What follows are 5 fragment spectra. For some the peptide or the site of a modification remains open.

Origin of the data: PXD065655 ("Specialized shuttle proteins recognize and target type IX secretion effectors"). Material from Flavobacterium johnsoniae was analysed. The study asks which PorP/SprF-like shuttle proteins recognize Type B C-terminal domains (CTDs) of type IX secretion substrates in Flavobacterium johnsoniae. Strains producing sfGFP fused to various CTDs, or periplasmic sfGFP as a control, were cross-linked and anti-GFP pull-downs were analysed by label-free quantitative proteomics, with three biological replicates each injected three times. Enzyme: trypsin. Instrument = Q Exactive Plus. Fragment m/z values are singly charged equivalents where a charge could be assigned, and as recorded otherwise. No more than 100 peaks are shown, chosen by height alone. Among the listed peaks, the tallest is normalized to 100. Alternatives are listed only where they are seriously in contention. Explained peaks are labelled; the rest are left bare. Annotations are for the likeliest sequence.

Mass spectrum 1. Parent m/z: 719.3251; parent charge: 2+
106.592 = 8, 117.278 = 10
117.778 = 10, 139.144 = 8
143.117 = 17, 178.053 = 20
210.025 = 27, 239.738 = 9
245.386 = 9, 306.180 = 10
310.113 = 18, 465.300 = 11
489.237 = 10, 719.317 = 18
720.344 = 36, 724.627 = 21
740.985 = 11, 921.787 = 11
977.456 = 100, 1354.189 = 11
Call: no reliable match

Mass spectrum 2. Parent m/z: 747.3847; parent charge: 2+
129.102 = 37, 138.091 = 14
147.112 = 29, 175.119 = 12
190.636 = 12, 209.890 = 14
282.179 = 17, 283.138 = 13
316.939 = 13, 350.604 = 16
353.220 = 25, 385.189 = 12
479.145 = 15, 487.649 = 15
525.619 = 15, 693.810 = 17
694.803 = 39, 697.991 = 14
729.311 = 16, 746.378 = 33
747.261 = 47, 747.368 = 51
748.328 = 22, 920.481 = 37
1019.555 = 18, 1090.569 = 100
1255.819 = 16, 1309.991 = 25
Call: no peptide assigned

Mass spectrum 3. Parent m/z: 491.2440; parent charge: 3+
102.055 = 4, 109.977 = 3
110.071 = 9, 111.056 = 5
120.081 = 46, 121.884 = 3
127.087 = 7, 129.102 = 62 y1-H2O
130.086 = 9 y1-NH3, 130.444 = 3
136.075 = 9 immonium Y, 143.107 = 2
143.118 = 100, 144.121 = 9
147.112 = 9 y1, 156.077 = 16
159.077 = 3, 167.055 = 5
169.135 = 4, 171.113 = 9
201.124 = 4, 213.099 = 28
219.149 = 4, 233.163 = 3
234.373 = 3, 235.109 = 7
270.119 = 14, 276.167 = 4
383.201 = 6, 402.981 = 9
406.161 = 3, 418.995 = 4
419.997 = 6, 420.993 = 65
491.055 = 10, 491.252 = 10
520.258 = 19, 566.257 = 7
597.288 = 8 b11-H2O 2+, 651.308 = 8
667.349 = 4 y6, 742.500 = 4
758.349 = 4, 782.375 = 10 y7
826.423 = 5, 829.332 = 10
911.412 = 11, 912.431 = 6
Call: KNGQVYDAATYNK
Est. probability: 0.55

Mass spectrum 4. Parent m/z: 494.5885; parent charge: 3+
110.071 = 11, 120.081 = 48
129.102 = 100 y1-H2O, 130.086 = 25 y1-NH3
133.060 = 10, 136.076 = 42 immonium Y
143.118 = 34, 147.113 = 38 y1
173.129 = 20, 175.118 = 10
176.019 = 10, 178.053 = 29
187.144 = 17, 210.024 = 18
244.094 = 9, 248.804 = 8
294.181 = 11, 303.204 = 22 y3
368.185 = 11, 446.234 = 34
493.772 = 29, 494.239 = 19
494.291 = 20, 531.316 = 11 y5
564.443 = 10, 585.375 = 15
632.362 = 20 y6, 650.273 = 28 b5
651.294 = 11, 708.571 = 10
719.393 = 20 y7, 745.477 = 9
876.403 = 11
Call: YKNEDISTIDGVK
Est. probability: 0.98
Elemental formula: C64H104N16O24
Theoretical neutral mass: 1480.7409 Da
Order taken from the database: Y1-D5, I9-D10, G11-V12

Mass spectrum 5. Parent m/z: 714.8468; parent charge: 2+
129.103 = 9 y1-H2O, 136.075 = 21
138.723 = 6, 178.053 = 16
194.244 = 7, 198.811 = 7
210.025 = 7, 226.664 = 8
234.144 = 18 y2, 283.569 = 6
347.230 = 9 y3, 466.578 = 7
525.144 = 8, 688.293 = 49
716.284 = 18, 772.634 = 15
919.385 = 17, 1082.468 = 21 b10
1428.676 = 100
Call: MAFQTMLDSGLSK
Est. probability: 0.60